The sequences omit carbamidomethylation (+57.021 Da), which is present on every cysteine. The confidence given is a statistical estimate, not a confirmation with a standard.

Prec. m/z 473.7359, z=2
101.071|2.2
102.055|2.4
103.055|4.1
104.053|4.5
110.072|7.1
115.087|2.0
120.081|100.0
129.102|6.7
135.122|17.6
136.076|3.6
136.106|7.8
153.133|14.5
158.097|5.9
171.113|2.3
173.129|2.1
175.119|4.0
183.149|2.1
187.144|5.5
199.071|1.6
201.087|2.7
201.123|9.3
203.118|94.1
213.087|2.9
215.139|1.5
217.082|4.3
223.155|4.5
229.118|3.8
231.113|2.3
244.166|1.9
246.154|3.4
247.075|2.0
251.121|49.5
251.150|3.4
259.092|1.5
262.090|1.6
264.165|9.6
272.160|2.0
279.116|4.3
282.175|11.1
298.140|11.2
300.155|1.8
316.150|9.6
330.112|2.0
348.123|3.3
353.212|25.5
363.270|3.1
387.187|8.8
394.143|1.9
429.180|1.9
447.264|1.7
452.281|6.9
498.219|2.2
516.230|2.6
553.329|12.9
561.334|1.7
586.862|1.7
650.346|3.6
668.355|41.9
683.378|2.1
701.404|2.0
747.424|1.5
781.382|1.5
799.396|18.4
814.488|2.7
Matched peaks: 153.133 is y1, 282.175 is y2, 353.212 is y3, 452.281 is y4, 553.329 is y5, 668.355 is y6, 799.396 is y7, 279.116 is b2, 394.143 is b3, 135.122 is y1-18, 136.106 is y1-17, 264.165 is y2-18, 650.346 is y6-18, 781.382 is y7-18, 251.121 is a2, 171.113 is internal VA, 173.129 is internal TV-28, 199.071 is internal DT-18, 201.087 is internal AE, 201.123 is internal TV, 217.082 is internal DT, 247.075 is internal MD, 272.160 is internal TVA, 298.140 is internal DTV-18, 300.155 is internal VAE, 316.150 is internal DTV, 330.112 is internal MDT-18, 348.123 is internal MDT, 387.187 is internal DTVA, 102.055 is Imm-E, 104.053 is Imm-M, 120.081 is Imm-F
Putative peptide: FMDTVAEK[+6.0201]
ID confidence: 99%
Molecular formula: C35[13C]6H65N9O14S
Calculated mass: 945.4573 Da
Precursor error: -0.1 ppm
Share of listed intensity explained: 68%
Backbone bonds with an ion: 7 of 7
Species: Mus musculus
Order not shown by the fragments: none

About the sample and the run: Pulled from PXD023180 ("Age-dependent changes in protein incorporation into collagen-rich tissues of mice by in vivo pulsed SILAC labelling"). Source species: Mus musculus. Conditions of this sample: treatment: pulsed SILAC heavy lysine diet. The proteins were cleaved with trypsin. Ions fragmented via HCD.